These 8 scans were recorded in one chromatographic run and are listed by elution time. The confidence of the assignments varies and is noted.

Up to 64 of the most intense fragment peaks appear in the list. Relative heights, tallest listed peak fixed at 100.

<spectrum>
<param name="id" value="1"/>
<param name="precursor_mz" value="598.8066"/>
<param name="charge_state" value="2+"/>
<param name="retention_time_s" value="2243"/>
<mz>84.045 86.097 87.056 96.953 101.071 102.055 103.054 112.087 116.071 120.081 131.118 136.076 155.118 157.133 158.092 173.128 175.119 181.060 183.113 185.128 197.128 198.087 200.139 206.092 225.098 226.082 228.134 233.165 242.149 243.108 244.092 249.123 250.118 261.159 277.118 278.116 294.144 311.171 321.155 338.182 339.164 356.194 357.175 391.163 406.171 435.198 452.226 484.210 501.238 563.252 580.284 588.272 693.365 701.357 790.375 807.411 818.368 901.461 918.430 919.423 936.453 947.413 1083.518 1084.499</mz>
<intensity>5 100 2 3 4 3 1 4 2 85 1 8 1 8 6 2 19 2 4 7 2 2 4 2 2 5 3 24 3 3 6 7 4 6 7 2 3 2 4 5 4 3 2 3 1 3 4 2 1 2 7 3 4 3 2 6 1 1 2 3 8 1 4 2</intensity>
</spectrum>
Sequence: IFENLQNYR
How sure: 0.50
Runners-up: LFENLQNYR (0.50)
The sequence fits with Ile and with Leu.
Assignments, assuming the first:
- 84.045: imm(E-H2O)
- 86.097: imm(L/I)
- 87.056: imm(N)
- 101.071: imm(Q)
- 102.055: imm(E)
- 112.087: imm(R-NH3)
- 120.081: imm(F)
- 136.076: imm(Y)
- 158.092: y1-NH3
- 175.119: y1
- 200.139: internal NL-CO
- 226.082: internal EN-H2O
- 228.134: internal NL
- 233.165: a2
- 242.149: internal LQ
- 243.108: internal QN
- 244.092: internal EN
- 249.123: internal FE-CO
- 261.159: b2
- 277.118: internal FE
- 321.155: y2-NH3
- 338.182: y2
- 339.164: internal ENL-H2O
- 356.194: internal NLQ
- 357.175: internal ENL
- 391.163: internal FEN
- 406.171: internal QNY
- 435.198: y3-NH3
- 452.226: y3
- 563.252: y4-NH3
- 580.284: y4
- 693.365: y5
- 807.411: y6
- 919.423: y7-NH3
- 936.453: y7
- 1083.518: y8

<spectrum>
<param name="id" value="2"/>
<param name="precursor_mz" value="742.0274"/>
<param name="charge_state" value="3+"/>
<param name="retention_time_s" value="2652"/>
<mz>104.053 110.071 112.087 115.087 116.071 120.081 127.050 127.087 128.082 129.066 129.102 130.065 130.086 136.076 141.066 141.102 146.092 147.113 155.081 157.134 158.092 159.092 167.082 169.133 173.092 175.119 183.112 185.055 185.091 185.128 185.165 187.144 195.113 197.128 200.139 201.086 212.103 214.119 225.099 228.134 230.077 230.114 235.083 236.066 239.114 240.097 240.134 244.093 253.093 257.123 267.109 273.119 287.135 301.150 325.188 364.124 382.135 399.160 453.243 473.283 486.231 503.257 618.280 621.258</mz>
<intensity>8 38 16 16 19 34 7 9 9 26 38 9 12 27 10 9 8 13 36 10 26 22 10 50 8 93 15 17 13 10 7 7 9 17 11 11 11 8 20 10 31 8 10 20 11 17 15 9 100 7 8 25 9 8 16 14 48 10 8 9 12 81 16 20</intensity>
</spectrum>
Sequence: DHDKPIQQVIAEMTDGGVDR
How sure: 0.90
Assignments:
- 104.053: imm(M)
- 110.071: imm(H)
- 112.087: imm(R-NH3)
- 127.050: b2++
- 158.092: y1-NH3
- 175.119: y1
- 195.113: y3++
- 214.119: internal GGV
- 225.099: a2
- 230.077: internal DGG
- 235.083: b2-H2O
- 240.097: b4-NH3++
- 253.093: b2
- 273.119: y2-NH3
- 486.231: y5-NH3
- 503.257: y5
- 618.280: y6

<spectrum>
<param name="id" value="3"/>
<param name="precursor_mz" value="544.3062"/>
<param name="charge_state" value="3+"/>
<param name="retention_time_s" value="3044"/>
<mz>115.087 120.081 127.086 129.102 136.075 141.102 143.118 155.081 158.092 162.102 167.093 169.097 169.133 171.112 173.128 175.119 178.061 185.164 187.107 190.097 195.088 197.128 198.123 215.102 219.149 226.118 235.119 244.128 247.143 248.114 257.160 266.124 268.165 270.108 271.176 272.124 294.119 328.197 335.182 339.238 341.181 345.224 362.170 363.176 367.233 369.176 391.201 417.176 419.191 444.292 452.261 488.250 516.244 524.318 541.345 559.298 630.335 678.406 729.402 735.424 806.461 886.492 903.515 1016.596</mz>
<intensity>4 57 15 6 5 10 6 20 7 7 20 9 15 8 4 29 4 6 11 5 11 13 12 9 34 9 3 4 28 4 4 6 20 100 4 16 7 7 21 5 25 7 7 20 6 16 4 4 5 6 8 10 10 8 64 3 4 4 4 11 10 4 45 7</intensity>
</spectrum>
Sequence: GLPGAPGKAGPVGPKGDR
How sure: 0.90
Assignments:
- 143.118: a2
- 158.092: y1-NH3
- 171.112: b2
- 175.119: y1
- 268.165: b3
- 452.261: b11++
- 678.406: b8
- 806.461: b10
- 886.492: b11-NH3
- 903.515: b11

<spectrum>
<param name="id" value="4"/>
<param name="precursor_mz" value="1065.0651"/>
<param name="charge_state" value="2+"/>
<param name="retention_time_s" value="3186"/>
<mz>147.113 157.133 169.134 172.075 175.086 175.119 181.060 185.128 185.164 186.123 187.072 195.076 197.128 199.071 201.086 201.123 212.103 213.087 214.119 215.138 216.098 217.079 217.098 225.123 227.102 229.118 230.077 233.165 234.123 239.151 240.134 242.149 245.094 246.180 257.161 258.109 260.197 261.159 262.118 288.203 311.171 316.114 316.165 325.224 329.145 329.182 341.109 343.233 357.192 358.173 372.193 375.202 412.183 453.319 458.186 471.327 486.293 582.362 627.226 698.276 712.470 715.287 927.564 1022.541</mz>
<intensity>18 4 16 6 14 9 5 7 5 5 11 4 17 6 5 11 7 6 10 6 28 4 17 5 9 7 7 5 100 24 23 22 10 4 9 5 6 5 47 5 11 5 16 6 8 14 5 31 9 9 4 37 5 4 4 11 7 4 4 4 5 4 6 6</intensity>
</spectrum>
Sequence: NFLAGEEDNVISQIQKPVK
How sure: 0.90
Assignments:
- 147.113: y1
- 234.123: a2
- 242.149: internal LAG
- 245.094: b2-NH3
- 246.180: y2
- 258.109: internal AGE
- 262.118: b2
- 311.171: internal ISQ-H2O
- 316.114: internal GEE
- 325.224: y3-H2O
- 329.145: internal DNV
- 329.182: internal ISQ
- 343.233: y3
- 357.192: b3-H2O
- 358.173: b3-NH3
- 375.202: b3
- 453.319: y4-H2O
- 458.186: internal EDNV
- 471.327: y4
- 582.362: y5-NH3
- 712.470: y6
- 927.564: y8

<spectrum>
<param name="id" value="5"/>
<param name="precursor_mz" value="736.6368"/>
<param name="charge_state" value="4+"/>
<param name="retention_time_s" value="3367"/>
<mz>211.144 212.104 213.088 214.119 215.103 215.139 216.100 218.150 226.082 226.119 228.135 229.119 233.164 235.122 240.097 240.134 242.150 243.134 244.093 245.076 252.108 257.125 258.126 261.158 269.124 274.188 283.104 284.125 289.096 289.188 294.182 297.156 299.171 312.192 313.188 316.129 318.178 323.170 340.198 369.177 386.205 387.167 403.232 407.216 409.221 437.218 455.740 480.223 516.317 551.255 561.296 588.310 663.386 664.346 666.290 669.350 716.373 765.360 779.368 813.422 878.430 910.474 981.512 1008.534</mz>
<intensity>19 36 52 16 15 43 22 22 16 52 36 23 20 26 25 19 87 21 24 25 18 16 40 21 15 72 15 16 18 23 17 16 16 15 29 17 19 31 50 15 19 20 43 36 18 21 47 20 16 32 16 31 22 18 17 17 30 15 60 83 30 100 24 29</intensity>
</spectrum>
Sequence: AAVAWEPNKPLTIEDVEVAPPQANEVR
How sure: 0.90
Assignments:
- 242.150: b3
- 274.188: y2
- 294.182: internal PLT-H2O
- 297.156: internal PQA
- 312.192: internal PLT
- 313.188: b4
- 323.170: internal PPQ
- 340.198: internal PNK
- 386.205: y3-NH3
- 387.167: internal AWE
- 403.232: y3
- 407.216: y7++
- 455.740: y8++
- 588.310: y5
- 669.350: internal PLTIED
- 716.373: y6
- 813.422: y7
- 910.474: y8
- 981.512: y9
- 1008.534: b19-H2O++

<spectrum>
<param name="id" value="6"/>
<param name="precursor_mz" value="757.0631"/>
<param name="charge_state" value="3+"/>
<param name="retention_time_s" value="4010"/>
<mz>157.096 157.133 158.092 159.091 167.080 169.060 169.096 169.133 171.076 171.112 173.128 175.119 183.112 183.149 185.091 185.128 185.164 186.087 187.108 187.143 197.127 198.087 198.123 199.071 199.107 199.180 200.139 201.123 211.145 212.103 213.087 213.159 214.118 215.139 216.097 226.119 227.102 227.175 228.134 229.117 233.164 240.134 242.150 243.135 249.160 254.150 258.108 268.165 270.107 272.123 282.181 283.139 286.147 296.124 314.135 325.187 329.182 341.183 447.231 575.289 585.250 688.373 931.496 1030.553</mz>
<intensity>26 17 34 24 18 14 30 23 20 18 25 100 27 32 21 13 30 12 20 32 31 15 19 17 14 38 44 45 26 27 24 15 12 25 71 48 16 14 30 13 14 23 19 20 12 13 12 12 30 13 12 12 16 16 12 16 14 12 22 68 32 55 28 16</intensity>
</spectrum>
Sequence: TNLNPSEVGDIVVGSVLGAGSQR
How sure: 0.90
Assignments:
- 158.092: y1-NH3
- 175.119: y1
- 186.087: internal GAG
- 198.087: b2-H2O
- 199.071: b2-NH3
- 216.097: b2
- 242.150: internal LGA
- 272.123: internal VGD
- 286.147: y2-NH3
- 296.124: internal PSE-H2O
- 314.135: internal PSE
- 325.187: internal LNP
- 329.182: b3
- 447.231: y4
- 575.289: y6
- 585.250: internal PSEVGD
- 688.373: y7
- 931.496: y10

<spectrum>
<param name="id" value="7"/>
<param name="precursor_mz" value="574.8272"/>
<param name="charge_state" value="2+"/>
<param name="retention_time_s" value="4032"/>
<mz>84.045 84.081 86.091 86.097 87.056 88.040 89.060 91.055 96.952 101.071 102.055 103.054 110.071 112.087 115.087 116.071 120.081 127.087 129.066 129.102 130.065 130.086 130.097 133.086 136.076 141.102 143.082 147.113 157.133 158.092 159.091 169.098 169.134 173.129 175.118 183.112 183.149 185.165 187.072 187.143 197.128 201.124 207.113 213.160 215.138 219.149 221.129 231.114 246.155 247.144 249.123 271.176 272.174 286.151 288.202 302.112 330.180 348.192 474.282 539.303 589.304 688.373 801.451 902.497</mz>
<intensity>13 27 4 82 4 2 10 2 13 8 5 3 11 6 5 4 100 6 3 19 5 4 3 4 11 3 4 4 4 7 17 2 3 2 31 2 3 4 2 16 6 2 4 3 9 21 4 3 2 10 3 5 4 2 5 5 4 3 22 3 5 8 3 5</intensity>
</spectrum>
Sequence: VFTIVDWLR
How sure: 0.99
Assignments:
- 86.097: imm(L/I)
- 88.040: imm(D)
- 112.087: imm(R-NH3)
- 120.081: imm(F)
- 158.092: y1-NH3
- 159.091: imm(W)
- 175.118: y1
- 185.165: internal IV-CO
- 187.143: internal TI-CO
- 197.128: internal TI-H2O
- 213.160: internal IV
- 215.138: internal TI
- 219.149: a2
- 221.129: internal FT-CO
- 231.114: internal FT-H2O
- 247.144: b2
- 249.123: internal FT
- 271.176: y2-NH3
- 286.151: y4-H2O++
- 288.202: y2
- 302.112: internal DW
- 330.180: b3-H2O
- 348.192: b3
- 474.282: y3
- 589.304: y4
- 688.373: y5
- 801.451: y6
- 902.497: y7

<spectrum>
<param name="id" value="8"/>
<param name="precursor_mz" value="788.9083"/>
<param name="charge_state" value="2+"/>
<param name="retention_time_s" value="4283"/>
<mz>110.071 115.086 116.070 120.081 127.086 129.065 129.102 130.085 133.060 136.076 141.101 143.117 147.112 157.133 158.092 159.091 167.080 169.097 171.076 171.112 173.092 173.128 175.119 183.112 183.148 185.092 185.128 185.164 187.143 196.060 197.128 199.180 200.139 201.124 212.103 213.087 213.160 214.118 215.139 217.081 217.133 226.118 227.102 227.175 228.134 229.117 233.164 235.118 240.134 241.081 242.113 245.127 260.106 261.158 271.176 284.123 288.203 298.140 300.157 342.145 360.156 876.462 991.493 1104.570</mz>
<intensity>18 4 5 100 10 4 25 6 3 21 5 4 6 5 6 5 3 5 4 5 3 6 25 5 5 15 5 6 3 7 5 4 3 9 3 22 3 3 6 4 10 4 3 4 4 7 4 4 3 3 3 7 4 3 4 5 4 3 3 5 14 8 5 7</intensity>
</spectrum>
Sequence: DPFLLDC[Carbamidomethyl]VSEIIR
How sure: 0.99
Assignments:
- 120.081: imm(F)
- 158.092: y1-NH3
- 175.119: y1
- 185.092: a2
- 199.180: internal LL-CO
- 201.124: internal LD-CO
- 213.087: b2
- 217.081: internal SE
- 217.133: internal PF-CO
- 227.175: internal LL
- 229.117: internal LD
- 233.164: internal FL-CO
- 245.127: internal PF
- 260.106: internal C[Carbamidomethyl]V
- 261.158: internal FL
- 271.176: y2-NH3
- 288.203: y2
- 342.145: b3-H2O
- 360.156: b3
- 876.462: y7
- 991.493: y8
- 1104.570: y9

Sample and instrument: The digest was prepared with trypsin. Dissociation method: HCD.